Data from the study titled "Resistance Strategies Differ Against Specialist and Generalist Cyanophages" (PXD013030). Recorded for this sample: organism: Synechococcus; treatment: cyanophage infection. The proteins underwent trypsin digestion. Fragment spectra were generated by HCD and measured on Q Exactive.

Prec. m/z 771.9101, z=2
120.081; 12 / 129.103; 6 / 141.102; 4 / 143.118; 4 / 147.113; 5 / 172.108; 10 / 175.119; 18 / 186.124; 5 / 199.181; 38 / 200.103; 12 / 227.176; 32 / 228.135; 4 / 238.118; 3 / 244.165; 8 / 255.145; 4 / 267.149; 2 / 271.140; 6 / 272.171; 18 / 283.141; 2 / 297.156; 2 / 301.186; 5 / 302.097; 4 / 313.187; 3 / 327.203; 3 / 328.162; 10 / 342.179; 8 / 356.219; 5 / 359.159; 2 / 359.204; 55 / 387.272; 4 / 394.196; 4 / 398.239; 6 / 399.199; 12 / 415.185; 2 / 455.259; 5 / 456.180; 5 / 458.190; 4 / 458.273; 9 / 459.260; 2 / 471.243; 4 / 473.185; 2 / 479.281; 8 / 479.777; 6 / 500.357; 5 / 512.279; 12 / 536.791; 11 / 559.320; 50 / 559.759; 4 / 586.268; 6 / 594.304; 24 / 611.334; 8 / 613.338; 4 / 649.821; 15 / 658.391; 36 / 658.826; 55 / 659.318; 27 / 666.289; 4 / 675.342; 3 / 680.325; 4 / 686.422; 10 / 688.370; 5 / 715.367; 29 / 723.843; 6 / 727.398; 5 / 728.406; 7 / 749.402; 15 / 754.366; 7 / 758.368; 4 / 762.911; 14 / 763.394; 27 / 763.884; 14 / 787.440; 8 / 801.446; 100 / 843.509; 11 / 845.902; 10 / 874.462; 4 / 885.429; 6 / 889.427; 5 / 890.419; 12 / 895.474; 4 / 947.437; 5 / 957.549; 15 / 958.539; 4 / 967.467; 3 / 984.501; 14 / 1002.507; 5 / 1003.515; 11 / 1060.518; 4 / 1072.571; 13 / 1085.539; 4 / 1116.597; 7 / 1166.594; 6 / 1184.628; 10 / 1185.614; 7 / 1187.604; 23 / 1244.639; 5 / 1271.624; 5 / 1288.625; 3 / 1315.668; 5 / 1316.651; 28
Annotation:
- y1, 175.119
- y2, 272.171
- y3, 359.204
- y4, 458.273
- y5, 559.320
- y6, 658.391
- y7, 843.509
- y8, 957.549
- y8(2+), 479.281
- y9, 1072.571
- y9(2+), 536.791
- y10, 1187.604
- y10(2+), 594.304
- y11, 1316.651
- y11(2+), 658.826
- y12(2+), 715.367
- b2, 227.176
- b3, 356.219
- b4, 471.243
- b5, 586.268
- b7, 885.429
- b8, 984.501
- b9, 1085.539
- b10, 1184.628
- y2-NH3, 255.145
- y3-NH3, 342.179
- y11-H2O(2+), 649.821
- b8-NH3, 967.467
- b10-H2O, 1166.594
- a2, 199.181
- precursor-H2O(2+), 762.911
- precursor-NH3(2+), 763.394
- LEDD internal, 473.185
Ranked matches:
#1 LLEDDNK[Carbamidomethyl]VTVSPR | 0.90
Theoretical neutral mass: 1541.8049 Da
Precursor error: +0.5 ppm
Backbone bonds with an ion: 12 of 12
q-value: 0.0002
Measured neutral mass: 1541.806 Da
Order not shown by the fragments: none